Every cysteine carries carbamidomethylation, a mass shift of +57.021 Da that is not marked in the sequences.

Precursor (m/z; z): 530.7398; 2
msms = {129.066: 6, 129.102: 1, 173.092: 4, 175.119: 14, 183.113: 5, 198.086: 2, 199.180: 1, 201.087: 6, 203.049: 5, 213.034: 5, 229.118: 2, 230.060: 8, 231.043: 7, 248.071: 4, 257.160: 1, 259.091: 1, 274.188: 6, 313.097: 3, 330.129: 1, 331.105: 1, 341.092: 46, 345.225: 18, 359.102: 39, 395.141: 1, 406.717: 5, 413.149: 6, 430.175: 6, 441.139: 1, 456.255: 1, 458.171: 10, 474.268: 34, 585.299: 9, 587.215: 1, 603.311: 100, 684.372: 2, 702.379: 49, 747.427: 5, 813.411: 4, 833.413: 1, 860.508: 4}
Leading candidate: CSQ[-17.0265]VEEAVR - moderate
Neutral mass: 1059.465 Da
Ion assignments: y5 (603.311); y6 (702.379); b3-H2O (341.092); b3 (359.102); y4 (474.268); y3 (345.225); y1 (175.119); b4 (458.171); y5-H2O (585.299); b2-H2O (230.060); y2 (274.188); a4 (430.175); internal-EA (201.087); b2 (248.071); y7 (813.411); internal-EA-CO (173.092); y6-H2O (684.372); internal-VE (229.118); y4-H2O (456.255); y2-NH3 (257.160); b5 (587.215); internal-EEA (330.129); a3 (331.105); internal-EE (259.091)

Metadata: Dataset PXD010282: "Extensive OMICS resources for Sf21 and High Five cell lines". The study covers Spodoptera frugiperda and Trichoplusia ni. The sample: strain: High Five; material: cells; extract: tryptic peptides, high pH reversed-phase prefractionated; method: MaxQuant Andromeda peak list, HCD FTMS. Proteins were cut into peptides with trypsin. Where isotope peaks gave a fragment's charge, it was converted to its singly charged m/z.